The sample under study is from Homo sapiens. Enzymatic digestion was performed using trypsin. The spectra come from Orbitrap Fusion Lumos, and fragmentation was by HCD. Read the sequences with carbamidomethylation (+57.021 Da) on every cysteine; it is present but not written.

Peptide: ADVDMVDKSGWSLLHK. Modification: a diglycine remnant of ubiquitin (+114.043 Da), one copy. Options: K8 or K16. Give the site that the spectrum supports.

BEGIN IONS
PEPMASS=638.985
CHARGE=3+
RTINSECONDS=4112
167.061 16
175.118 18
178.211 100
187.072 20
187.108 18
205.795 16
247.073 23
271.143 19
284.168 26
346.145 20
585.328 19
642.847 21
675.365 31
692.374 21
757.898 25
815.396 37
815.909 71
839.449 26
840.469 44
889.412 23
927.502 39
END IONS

There is a fit between y2 at 284.168, y7 at 840.469 and y8 at 927.502 and K8, and none between y2 at 284.168, y7 at 840.469 and y8 at 927.502 and K16. The site is K8, and the peptide is written ADVDMVDK(+114.04)SGWSLLHK.

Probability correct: 0.99
Annotation: 840.469 y7 | 927.502 y8 | 815.396 y13++ | 284.168 y2 | 757.898 y12++ | 692.374 y11++ | 642.847 y10++ | 346.145 internal VDM | 187.072 b2 | 585.328 y9++